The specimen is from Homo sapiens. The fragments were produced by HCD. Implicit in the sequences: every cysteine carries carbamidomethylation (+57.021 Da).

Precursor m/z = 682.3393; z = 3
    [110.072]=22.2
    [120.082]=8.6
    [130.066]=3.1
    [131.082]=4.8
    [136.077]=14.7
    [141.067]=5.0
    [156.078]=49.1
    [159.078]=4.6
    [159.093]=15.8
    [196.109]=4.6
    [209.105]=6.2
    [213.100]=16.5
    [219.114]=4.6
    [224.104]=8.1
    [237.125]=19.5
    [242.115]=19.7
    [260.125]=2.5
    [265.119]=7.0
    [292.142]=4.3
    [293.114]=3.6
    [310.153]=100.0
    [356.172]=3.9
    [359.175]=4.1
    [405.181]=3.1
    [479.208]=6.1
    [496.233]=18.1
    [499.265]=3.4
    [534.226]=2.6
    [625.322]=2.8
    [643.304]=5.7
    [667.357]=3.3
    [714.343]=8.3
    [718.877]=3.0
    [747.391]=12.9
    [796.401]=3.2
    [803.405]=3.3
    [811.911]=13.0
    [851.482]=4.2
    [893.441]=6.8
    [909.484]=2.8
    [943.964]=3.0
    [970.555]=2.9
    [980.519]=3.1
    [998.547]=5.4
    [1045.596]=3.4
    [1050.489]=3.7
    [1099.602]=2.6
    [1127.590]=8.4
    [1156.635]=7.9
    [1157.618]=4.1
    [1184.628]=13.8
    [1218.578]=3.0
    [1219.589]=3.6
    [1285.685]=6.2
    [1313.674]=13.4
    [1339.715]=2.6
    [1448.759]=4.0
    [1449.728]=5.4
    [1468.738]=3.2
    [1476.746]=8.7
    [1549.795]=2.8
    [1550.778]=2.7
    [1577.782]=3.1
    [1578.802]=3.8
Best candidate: GTTYEGGVREPALAFWPGH - very strong, 99%
Mods: none
Molecular formula: C94H133N25O27
Theoretical neutral mass: 2043.9803 Da
Protein's organism: Homo sapiens
Measured neutral mass: 2043.996 Da
Residues whose order the peaks leave open: G1-T2, G7-E10, P11-A12
Peak assignments:
    [110.072]=22.2 imm. H
    [120.082]=8.6 imm. F
    [130.066]=3.1 unknown
    [131.082]=4.8 a2
    [136.077]=14.7 imm. Y
    [141.067]=5.0 b2-H2O
    [156.078]=49.1 y1
    [159.078]=4.6 b2
    [159.093]=15.8 imm. W
    [196.109]=4.6 unknown
    [209.105]=6.2 unknown
    [213.100]=16.5 y2
    [219.114]=4.6 AF internal
    [224.104]=8.1 unknown
    [237.125]=19.5 TY-CO internal
    [242.115]=19.7 b3-H2O
    [260.125]=2.5 b3
    [265.119]=7.0 TY internal
    [292.142]=4.3 y3-H2O
    [293.114]=3.6 YE internal
    [310.153]=100.0 y3
    [356.172]=3.9 unknown
    [359.175]=4.1 unknown
    [405.181]=3.1 b4-H2O
    [479.208]=6.1 unknown
    [496.233]=18.1 y4
    [499.265]=3.4 unknown
    [534.226]=2.6 b5-H2O
    [625.322]=2.8 unknown
    [643.304]=5.7 y5
    [667.357]=3.3 unknown
    [714.343]=8.3 y6
    [718.877]=3.0 y13 2+
    [747.391]=12.9 y14 2+
    [796.401]=3.2 unknown
    [803.405]=3.3 y15-NH3 2+
    [811.911]=13.0 y15 2+
    [851.482]=4.2 unknown
    [893.441]=6.8 y16 2+
    [909.484]=2.8 unknown
    [943.964]=3.0 y17 2+
    [970.555]=2.9 unknown
    [980.519]=3.1 unknown
    [998.547]=5.4 unknown
    [1045.596]=3.4 unknown
    [1050.489]=3.7 b10
    [1099.602]=2.6 unknown
    [1127.590]=8.4 unknown
    [1156.635]=7.9 unknown
    [1157.618]=4.1 unknown
    [1184.628]=13.8 unknown
    [1218.578]=3.0 b12
    [1219.589]=3.6 b12 isotope
    [1285.685]=6.2 unknown
    [1313.674]=13.4 b13-H2O
    [1339.715]=2.6 unknown
    [1448.759]=4.0 unknown
    [1449.728]=5.4 unknown
    [1468.738]=3.2 unknown
    [1476.746]=8.7 y14-NH3
    [1549.795]=2.8 unknown
    [1550.778]=2.7 unknown
    [1577.782]=3.1 unknown
    [1578.802]=3.8 unknown